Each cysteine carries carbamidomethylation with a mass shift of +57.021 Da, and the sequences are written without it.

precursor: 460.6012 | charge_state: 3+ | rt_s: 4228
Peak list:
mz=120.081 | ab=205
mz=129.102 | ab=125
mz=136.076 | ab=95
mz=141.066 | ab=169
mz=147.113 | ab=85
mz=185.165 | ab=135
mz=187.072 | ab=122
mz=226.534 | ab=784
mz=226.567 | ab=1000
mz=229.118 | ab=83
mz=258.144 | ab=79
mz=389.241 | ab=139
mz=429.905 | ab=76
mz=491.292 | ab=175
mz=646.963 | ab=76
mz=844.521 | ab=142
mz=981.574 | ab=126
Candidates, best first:
1. ADIVHTAAVLLEK: 90%
PTMs: none
Molecular formula: C62H106N16O19
Error: -0.2 ppm
Share of listed intensity explained: 27%
Cleavages seen: 5 of 12
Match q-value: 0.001
Observed mass: 1378.782 Da
Peak labels:
  129.102 y1-H2O
  147.113 y1
  187.072 b2
  258.144 y2-H2O
  389.241 y3
  491.292 y9++
  844.521 y8
  981.574 y9

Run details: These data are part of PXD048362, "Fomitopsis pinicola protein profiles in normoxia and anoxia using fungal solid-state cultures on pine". The sample derives from Fomitopsis pinicola. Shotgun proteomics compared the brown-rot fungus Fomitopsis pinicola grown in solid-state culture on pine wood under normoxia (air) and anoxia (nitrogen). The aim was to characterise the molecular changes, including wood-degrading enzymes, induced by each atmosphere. The digestion used trypsin. Instrument for these spectra: Orbitrap Exploris 480.